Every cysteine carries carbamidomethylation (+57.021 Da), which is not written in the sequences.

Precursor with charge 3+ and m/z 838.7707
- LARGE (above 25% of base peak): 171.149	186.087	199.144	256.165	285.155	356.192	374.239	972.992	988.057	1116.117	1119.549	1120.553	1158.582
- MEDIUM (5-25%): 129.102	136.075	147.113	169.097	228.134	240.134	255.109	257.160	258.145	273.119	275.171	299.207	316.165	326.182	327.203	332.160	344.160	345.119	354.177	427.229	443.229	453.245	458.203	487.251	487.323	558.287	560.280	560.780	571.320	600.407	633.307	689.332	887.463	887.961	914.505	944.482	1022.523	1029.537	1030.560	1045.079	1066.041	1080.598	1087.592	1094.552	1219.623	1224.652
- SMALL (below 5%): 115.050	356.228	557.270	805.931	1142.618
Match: VVGAGSVGNYCLLHGGCNVLIVQK
Chance of being right: 99%
Modifications: only the fixed ones
Chemical formula: C109H180N32O32S2
Calculated monoisotopic mass: 2513.2883 Da
Mass error: +0.8 ppm
Explained intensity: 57%
Protein: UspA (A0A0F7ST98)
Species: Phaffia rhodozyma
Order not shown by the fragments: C11-L13, G15-V19
Matched peaks: 115.05 int(GG), 129.10 y1-H2O, 136.08 imm(Y), 147.11 y1, 171.15 a2, 186.09 int(GAG), 199.14 b2, 228.13 int(VQ), 256.17 b3, 257.16 y2-H2O, 258.15 y2-NH3, 273.12 int(GAGS), 275.17 y2, 285.16 int(VGAG), 299.21 a4, 327.20 b4, 356.23 y3-H2O, 374.24 y3, 453.25 b6-H2O, 487.32 y4, 600.41 y5, 805.93 y14 2+, 887.46 y15 2+, 887.96 y15 2+ M+1, 944.48 y16 2+, 972.99 y17 2+, 1022.52 y18 2+, 1066.04 y19 2+, 1087.59 y10, 1094.55 y20 2+, 1158.58 y22 2+, 1224.65 y11

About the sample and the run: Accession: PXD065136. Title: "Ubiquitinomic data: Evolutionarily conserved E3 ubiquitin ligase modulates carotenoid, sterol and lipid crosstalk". The sample analysed here came from Phaffia rhodozyma. The sample: strain: CBS 6938; material: cells; time: 12 h culture; extract: K-ε-GG ubiquitin remnant peptide enrichment. For digestion, trypsin was used. Setup: Q Exactive HF-X, HCD.